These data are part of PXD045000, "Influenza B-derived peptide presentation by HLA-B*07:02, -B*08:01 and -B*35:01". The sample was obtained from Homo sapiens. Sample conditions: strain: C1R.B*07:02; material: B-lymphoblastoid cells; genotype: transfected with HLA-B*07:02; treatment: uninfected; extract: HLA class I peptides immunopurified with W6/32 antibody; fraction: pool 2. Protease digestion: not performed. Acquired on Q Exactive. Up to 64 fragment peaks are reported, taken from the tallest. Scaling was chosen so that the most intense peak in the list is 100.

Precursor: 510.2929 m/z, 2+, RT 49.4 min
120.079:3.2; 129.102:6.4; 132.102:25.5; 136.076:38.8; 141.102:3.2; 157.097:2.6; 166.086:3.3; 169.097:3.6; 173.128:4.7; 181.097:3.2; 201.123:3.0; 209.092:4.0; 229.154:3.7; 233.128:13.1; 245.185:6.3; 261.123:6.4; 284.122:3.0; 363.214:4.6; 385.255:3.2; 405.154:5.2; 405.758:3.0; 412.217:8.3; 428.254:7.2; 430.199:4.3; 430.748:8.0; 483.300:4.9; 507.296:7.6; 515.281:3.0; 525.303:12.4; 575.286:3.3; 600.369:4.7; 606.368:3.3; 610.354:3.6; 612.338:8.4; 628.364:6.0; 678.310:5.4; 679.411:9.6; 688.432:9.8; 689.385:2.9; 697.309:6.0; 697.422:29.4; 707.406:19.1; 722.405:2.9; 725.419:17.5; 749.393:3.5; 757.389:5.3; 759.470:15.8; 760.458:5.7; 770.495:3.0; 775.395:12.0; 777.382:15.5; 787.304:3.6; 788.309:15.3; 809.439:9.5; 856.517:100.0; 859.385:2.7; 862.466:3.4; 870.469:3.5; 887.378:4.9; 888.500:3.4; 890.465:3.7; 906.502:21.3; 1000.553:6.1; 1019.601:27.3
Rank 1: YPADKISIL
Confidence in the match: very high
Other possibilities: nothing close
Modified residues: none | Calculated monoisotopic mass: 1018.5699 Da | Matched intensity: 49% | Bonds covered: 6 of 8 | Protein match: RNA helicase aquarius (AQR, O60306) | Protein's organism: Homo sapiens
Explained peaks:
120.079:3.2 (?); 129.102:6.4 (?); 132.102:25.5 (y1); 136.076:38.8 (Y immonium); 141.102:3.2 (internal PA-28); 157.097:2.6 (?); 166.086:3.3 (?); 169.097:3.6 (internal PA); 173.128:4.7 (internal IS-28); 181.097:3.2 (?); 201.123:3.0 (internal IS); 209.092:4.0 (?); 229.154:3.7 (?); 233.128:13.1 (a2); 245.185:6.3 (y2); 261.123:6.4 (b2); 284.122:3.0 (internal PAD); 363.214:4.6 (?); 385.255:3.2 (?); 405.154:5.2 (?); 405.758:3.0 (?); 412.217:8.3 (internal PADK); 428.254:7.2 (internal ADKI); 430.199:4.3 (?); 430.748:8.0 (?); 483.300:4.9 (?); 507.296:7.6 (?); 515.281:3.0 (?); 525.303:12.4 (internal PADKI); 575.286:3.3 (b5); 600.369:4.7 (?); 606.368:3.3 (?); 610.354:3.6 (?); 612.338:8.4 (internal PADKIS); 628.364:6.0 (?); 678.310:5.4 (?); 679.411:9.6 (?); 688.432:9.8 (y6); 689.385:2.9 (?); 697.309:6.0 (?); 697.422:29.4 (?); 707.406:19.1 (?); 722.405:2.9 (?); 725.419:17.5 (?); 749.393:3.5 (?); 757.389:5.3 (b7-18); 759.470:15.8 (y7); 760.458:5.7 (?); 770.495:3.0 (?); 775.395:12.0 (b7); 777.382:15.5 (?); 787.304:3.6 (?); 788.309:15.3 (?); 809.439:9.5 (?); 856.517:100.0 (y8); 859.385:2.7 (?); 862.466:3.4 (?); 870.469:3.5 (b8-18); 887.378:4.9 (?); 888.500:3.4 (b8); 890.465:3.7 (?); 906.502:21.3 (?); 1000.553:6.1 (?); 1019.601:27.3 (?)